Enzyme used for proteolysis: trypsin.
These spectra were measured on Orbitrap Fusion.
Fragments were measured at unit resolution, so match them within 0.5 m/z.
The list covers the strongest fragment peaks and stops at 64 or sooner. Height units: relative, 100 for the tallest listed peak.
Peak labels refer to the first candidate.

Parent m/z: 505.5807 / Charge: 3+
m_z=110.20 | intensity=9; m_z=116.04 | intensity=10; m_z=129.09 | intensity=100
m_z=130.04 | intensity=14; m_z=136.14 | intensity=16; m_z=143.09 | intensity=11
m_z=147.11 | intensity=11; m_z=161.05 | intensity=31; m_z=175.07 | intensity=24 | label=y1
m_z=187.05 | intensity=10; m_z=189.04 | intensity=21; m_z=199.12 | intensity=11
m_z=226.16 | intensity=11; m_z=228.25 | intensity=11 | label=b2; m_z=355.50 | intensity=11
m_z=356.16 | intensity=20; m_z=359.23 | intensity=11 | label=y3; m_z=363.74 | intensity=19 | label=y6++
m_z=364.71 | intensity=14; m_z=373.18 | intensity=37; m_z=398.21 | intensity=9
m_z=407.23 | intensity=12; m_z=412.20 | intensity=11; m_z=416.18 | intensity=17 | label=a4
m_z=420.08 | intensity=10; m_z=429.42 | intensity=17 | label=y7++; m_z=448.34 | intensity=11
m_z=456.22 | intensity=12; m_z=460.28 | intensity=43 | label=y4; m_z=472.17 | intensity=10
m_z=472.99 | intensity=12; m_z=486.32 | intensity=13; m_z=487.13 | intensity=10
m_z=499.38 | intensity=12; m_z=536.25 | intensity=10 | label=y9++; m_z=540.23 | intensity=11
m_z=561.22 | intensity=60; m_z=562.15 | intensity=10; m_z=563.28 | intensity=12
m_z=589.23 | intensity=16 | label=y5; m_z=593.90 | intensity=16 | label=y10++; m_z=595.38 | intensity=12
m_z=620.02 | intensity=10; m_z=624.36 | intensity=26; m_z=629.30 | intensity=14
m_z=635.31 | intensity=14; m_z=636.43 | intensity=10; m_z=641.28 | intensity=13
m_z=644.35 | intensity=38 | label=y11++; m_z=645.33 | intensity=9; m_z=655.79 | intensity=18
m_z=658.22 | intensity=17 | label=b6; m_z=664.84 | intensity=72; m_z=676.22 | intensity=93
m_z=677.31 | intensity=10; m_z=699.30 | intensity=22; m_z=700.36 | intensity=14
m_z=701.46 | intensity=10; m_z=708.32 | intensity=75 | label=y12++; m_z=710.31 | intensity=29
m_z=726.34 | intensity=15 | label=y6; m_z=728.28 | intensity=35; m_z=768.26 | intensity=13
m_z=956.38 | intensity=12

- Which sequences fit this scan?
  {"VKTDVDMHETPSR": "99%"}